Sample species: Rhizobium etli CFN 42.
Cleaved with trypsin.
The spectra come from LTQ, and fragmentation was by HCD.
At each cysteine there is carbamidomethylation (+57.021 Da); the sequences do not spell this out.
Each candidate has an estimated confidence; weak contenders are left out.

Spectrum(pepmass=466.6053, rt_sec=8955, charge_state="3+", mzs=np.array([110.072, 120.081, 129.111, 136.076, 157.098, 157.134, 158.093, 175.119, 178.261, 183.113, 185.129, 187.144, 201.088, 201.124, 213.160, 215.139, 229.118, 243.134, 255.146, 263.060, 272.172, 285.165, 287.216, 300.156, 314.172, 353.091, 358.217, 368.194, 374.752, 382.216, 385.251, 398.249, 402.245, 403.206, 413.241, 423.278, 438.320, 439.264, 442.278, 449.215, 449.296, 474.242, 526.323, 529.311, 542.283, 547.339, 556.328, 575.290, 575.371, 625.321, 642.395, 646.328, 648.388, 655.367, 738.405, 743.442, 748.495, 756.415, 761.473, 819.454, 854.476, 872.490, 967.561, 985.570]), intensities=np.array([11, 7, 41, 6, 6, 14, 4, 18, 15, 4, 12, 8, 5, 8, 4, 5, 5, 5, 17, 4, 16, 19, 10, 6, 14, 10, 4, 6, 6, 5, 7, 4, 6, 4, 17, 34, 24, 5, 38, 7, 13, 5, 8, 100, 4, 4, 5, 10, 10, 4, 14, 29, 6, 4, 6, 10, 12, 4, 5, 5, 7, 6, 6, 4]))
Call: LAEVIETLSGLPR [0.99]
Modifications: none; Calculated mass: 1396.7926 Da; Mass error: +1.1 ppm; Share of listed intensity explained: 51%; Backbone bonds with an ion: 10 of 12; Protein: 3-hydroxyisobutyryl-CoA hydrolase (RHE_CH00571, Q2KCP7); Protein positions: 190-202; Protein's organism: Rhizobium etli; Neutral mass: 1396.794 Da; Residues the ladder does not order: L1-A2, G10-L11
Peak assignments: {"529.311": "y5+", "442.278": "y4+", "175.119": "y1+", "255.146": "y2-NH3+", "413.241": "b4+", "272.172": "y2+", "314.172": "b3+", "157.134": "a2+", "642.395": "y6+", "185.129": "b2+", "743.442": "y7+", "201.124": "int(LS)", "526.323": "b5+", "187.144": "int(TL-CO)", "854.476": "y8-H2O+", "300.156": "int(AEV)", "738.405": "b7-H2O+", "872.490": "y8+", "967.561": "y9-H2O+", "201.088": "int(AE)", "243.134": "int(IE)", "215.139": "int(TL)", "229.118": "int(EV)", "213.160": "int(VI)", "756.415": "b7+", "183.113": "int(LS-H2O)", "655.367": "b6+", "985.570": "y9+", "158.093": "y1-NH3+"}